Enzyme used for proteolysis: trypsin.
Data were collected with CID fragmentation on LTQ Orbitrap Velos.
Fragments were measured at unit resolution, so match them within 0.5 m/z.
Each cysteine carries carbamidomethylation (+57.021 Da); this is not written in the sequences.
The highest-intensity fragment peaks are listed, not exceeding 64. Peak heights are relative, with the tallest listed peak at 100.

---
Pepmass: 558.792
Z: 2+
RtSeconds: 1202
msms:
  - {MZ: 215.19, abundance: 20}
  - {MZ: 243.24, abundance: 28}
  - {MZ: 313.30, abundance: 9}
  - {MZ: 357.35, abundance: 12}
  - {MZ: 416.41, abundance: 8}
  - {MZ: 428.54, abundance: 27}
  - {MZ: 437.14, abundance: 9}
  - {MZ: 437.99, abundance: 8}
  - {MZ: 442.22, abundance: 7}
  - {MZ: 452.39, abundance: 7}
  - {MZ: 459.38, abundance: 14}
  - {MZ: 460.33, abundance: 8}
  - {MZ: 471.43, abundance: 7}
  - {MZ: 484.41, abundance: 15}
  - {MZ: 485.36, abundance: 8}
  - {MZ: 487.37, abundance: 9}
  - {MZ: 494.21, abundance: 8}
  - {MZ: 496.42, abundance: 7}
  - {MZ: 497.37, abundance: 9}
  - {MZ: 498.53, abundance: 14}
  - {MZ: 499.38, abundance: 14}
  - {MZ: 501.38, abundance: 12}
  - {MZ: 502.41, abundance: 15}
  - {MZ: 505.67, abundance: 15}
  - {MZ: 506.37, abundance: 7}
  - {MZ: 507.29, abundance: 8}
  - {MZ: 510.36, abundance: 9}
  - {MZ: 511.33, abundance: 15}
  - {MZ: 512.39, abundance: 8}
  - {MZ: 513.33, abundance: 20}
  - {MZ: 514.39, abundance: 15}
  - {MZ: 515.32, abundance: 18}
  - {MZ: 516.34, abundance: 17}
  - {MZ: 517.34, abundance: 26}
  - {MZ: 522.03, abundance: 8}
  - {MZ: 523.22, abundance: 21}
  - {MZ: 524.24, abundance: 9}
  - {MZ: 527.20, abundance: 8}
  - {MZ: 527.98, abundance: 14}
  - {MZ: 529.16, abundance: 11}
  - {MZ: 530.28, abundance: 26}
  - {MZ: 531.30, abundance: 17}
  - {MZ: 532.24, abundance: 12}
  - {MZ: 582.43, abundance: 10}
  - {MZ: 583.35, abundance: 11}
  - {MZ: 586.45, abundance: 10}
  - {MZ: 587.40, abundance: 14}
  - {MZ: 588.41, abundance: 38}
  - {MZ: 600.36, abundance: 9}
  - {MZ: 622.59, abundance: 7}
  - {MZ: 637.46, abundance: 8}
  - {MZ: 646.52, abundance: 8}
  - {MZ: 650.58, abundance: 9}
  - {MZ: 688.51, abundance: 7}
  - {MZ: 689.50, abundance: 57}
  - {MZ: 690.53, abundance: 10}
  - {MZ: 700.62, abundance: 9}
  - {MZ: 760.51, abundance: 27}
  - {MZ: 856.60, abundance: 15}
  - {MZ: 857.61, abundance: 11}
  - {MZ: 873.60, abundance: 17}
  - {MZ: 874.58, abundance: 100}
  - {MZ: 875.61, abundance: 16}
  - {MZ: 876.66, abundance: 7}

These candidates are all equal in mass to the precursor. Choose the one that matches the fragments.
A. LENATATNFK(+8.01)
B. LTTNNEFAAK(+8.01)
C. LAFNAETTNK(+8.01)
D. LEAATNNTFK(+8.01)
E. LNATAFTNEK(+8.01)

Selected: A, LENATATNFK(+8.01).

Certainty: confident
Assignments: 416.41: y(3), 517.34: y(4), 588.41: y(5), 689.50: y(6), 760.51: y(7), 874.58: y(8), 502.41: y(9)^2+, 243.24: b(2), 357.35: b(3), 600.36: b(6), 511.33: b(5)-18, 582.43: b(6)-18, 583.35: b(6)-17, 215.19: a(2), 690.53: y(6) iso1, 875.61: y(8) iso1